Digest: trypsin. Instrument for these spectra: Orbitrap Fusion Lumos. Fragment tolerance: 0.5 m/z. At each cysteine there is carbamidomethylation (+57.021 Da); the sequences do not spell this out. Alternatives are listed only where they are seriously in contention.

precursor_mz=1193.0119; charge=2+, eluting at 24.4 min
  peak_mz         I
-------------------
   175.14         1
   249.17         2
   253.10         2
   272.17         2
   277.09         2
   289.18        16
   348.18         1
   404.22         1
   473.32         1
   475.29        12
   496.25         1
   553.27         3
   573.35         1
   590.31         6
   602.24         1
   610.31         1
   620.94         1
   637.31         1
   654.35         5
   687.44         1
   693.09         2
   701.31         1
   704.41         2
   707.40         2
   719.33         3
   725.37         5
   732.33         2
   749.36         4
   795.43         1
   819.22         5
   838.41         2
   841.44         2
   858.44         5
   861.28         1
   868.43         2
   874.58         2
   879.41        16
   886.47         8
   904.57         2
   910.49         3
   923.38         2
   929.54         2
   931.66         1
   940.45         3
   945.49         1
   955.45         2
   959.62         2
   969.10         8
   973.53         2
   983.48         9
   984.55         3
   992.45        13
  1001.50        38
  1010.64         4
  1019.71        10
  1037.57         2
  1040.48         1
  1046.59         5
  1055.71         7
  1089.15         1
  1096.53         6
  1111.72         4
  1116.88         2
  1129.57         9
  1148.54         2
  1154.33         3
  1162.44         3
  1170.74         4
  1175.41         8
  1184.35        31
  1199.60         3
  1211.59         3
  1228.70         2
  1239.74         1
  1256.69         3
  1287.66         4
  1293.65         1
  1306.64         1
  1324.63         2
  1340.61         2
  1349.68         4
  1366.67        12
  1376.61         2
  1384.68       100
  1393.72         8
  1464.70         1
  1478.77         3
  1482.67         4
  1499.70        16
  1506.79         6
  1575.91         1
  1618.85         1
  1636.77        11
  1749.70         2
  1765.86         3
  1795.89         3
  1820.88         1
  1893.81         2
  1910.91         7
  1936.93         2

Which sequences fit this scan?
YLATGNEHDPTGHICEDADNR (99%)

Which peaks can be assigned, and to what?
249.17 → a2
277.09 → b2
289.18 → y2
404.22 → y3
475.29 → y4
590.31 → y5
719.33 → y6
749.36 → b7
858.44 → a8
868.43 → b8-H2O
874.58 → y15-H2O(2+)
879.41 → y7
886.47 → b8
940.45 → y16(2+)
969.10 → y17(2+)
983.48 → b9-H2O
992.45 → y8
1001.50 → b9
1019.71 → y18(2+)
1129.57 → y9
1184.35 → parent-H2O(2+)
1199.60 → b11
1256.69 → b12
1287.66 → y11
1366.67 → y12-H2O
1384.68 → y12
1393.72 → b13
1478.77 → a14
1482.67 → y13-NH3
1499.70 → y13
1506.79 → b14
1636.77 → y14
1765.86 → y15
1795.89 → b16
1910.91 → b17
1936.93 → y17

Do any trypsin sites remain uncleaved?
Missed sites: 0.

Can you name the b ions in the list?
b2, b7, b8, b9, b11, b12, b13, b14, b16 and b17.

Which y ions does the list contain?
y2, y3, y4, y5, y6, y7, y8, y9, y11, y12, y13, y14, y15, y16, y17 and y18.